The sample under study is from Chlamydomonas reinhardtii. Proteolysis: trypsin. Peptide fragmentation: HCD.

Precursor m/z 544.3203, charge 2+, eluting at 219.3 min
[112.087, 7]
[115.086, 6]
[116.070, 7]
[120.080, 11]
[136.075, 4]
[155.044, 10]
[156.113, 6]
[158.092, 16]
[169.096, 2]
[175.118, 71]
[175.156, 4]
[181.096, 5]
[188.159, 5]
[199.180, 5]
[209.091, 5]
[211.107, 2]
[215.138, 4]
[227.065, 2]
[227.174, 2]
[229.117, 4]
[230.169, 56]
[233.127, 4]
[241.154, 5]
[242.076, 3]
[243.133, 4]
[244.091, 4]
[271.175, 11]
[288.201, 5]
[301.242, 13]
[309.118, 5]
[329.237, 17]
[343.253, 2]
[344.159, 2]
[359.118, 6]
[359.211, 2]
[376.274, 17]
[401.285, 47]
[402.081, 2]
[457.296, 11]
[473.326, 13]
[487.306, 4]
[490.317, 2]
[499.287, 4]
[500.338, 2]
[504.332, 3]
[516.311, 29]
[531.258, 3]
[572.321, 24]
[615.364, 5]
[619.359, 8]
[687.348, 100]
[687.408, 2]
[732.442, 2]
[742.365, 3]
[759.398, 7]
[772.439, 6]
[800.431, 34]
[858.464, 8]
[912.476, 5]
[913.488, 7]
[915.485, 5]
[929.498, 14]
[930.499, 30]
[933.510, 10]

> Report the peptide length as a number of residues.
7 residues.

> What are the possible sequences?
[+229.1629]-VQDDLLR, probability 0.99

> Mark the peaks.
112.09 → Imm-R-NH3
158.09 → y1-NH3+
175.12 → y1+
199.18 → int(LL-CO)
227.17 → int(LL)
229.12 → int(DL)
230.17 → cleaved tag
244.09 → int(QD)
271.18 → y2-NH3+
288.20 → y2+
301.24 → a1+
329.24 → b1+
359.12 → int(QDD)
401.29 → y3+
457.30 → b2+
499.29 → y4-NH3+
516.31 → y4+
572.32 → b3+
687.35 → b4+
742.37 → y6-NH3+
759.40 → y6+
772.44 → a5+
800.43 → b5+

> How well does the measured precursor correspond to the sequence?
The computed m/z is 544.3191; the error is therefore +2.2 ppm.